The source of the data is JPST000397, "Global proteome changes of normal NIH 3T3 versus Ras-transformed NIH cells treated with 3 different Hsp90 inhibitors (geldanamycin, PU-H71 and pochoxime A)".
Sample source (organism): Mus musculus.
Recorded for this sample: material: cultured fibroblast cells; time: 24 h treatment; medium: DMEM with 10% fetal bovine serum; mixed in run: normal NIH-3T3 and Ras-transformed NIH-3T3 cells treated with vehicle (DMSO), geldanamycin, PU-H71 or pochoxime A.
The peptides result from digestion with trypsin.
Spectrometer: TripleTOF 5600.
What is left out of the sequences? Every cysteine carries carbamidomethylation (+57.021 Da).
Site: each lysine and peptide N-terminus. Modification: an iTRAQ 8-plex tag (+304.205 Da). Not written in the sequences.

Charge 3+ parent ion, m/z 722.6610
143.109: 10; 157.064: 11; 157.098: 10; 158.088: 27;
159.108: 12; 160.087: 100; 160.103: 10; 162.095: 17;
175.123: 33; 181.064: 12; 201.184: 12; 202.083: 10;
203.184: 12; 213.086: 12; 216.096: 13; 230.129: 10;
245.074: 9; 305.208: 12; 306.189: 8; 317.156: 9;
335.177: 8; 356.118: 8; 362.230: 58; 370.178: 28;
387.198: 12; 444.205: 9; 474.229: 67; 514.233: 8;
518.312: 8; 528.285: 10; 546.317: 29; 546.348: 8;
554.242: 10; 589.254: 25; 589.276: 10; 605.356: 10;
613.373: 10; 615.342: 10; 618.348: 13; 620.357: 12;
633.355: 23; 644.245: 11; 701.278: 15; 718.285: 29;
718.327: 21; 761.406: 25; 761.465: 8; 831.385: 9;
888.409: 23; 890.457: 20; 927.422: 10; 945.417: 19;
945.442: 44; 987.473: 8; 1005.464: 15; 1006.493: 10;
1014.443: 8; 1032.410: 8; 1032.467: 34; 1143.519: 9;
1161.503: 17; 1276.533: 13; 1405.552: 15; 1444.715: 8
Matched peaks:
474.23: y4+
362.23: b1+
1032.47: y10+
546.32: b3+
370.18: y3-NH3+
589.25: y5+
761.41: b5+
633.36: b4+
888.41: y8+
890.46: b6+
945.42: y9+
1161.50: y11+
701.28: y6-NH3+
1005.46: b7+
1405.55: y13+
216.10: int. SQ
1276.53: y12+
213.09: int. PD
387.20: y3+
615.34: b4-H2O+
202.08: int. SGG
605.36: a4+
927.42: y9-H2O+
245.07: int. ED
831.39: y7+
987.47: b7-H2O+
1014.44: y10-H2O+
Top hit: GPSSQEDESGGLEDSPDR
Confidence in the match: 99%
PTMs: only the fixed ones | Chemical formula: C79[13C]7H136N25[15N]O39 | Calculated monoisotopic mass: 2164.9663 Da | Explained intensity: 48% | Cleavages seen: 13 of 17 | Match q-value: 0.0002 | Organism: Mus musculus | Neutral mass: 2164.961 Da | Stretches of unproven order: P2-S3, L12-E13, P16-R18